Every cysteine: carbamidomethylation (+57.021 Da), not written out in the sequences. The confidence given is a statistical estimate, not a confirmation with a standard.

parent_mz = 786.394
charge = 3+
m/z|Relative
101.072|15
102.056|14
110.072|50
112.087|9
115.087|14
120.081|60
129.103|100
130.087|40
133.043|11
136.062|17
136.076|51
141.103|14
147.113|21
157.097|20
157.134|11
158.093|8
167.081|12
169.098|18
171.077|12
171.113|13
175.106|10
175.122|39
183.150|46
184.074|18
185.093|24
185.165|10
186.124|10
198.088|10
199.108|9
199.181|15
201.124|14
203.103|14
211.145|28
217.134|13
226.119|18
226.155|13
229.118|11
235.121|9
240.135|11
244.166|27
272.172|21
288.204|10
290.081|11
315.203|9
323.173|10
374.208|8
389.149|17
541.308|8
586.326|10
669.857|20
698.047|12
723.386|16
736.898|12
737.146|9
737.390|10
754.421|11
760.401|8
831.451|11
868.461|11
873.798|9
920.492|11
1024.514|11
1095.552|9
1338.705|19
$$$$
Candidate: TTSDCEVIIPLYLEHGVDAPK 90%
PTMs: only the fixed ones | Theoretical neutral mass: 2356.1621 Da | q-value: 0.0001 | Protein match: asparagine synthase (glutamine-hydrolyzing) (NCU04303, Q1K728) | Location: 95-115 | Measured neutral mass: 2356.160 Da | Order taken from the database: S3-I9, P10-E14, G16-D18
Identified fragments: 102.056 = imm. E, 110.072 = imm. H, 129.103 = y1-H2O, 130.087 = y1-NH3, 133.043 = imm. C(cam), 136.076 = imm. Y, 147.113 = y1, 175.106 = a2, 185.093 = b2-H2O, 203.103 = b2, 226.155 = y2-H2O, 244.166 = y2, 315.203 = y3, 374.208 = internal PLY, 389.149 = internal CEV, 586.326 = y6, 669.857 = y12 2+, 723.386 = y7, 1338.705 = y12

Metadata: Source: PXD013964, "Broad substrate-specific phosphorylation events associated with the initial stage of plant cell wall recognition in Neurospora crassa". The sample comes from Neurospora crassa. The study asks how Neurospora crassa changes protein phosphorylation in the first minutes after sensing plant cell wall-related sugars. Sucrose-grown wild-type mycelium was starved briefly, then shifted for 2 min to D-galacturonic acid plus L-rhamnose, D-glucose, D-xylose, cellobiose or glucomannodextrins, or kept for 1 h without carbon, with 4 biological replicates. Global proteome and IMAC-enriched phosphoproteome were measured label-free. The sample: strain: FGSC 2489; genotype: wild type; medium: Vogel's salts, pre-grown on 2% sucrose; treatment: D-xylose; dose: 2 mM; time: 2 minute; extract: IMAC phosphopeptide enrichment. The protease here was trypsin. Spectra were acquired on Q Exactive.